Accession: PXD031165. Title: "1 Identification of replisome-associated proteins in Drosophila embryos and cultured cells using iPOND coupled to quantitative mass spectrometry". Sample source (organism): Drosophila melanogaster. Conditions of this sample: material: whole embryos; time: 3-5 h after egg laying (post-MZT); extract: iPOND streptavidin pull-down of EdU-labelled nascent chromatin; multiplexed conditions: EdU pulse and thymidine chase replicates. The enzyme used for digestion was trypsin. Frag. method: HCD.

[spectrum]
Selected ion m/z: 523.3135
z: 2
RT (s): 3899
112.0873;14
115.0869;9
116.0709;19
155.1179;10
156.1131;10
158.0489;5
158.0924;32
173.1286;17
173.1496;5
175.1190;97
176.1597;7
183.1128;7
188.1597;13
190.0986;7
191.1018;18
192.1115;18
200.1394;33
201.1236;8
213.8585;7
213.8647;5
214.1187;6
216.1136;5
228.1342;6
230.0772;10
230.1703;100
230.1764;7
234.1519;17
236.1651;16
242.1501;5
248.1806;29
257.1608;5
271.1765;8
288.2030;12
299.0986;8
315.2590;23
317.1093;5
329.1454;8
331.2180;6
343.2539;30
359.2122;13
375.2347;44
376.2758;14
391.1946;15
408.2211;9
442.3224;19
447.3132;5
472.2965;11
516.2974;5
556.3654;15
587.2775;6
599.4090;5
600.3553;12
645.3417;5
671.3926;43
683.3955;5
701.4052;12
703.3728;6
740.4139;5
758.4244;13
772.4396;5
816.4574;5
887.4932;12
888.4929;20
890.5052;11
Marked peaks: y1 +R (175.1190); y2 +L (288.2030); y3 +S (375.2347); y6 +VND (703.3728); b1 +(tmt)-I (343.2539); b2 +V (442.3224); b3 +N (556.3654); b4 +D (671.3926); b5 +S (758.4244); y1-NH3 (158.0924); y2-NH3 (271.1765); y5-NH3 (587.2775); b5-H2O (740.4139); a1 (315.2590); internal-NDS-H2O (299.0986); internal-NDS (317.1093); internal-VND (329.1454); imm(R-NH3) (112.0873); whole tag (230.1703)
Assignment: (tmt)-IVNDSLR
Estimated probability: 99%
Modifications: a TMT 6/10/11-plex tag on the N-terminus | Chemical formula: C42[13C]4H81N12[15N]O14 | Monoisotopic mass: 1044.6130 Da | Error: -0.6 ppm | Bond coverage: 6 of 6 | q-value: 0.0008 | Source protein: Cyclin-C (CycC, P25008) | Position in protein: 179-185 | Protein's organism: Drosophila melanogaster | Neutral mass: 1044.612 Da | Stretches of unproven order: none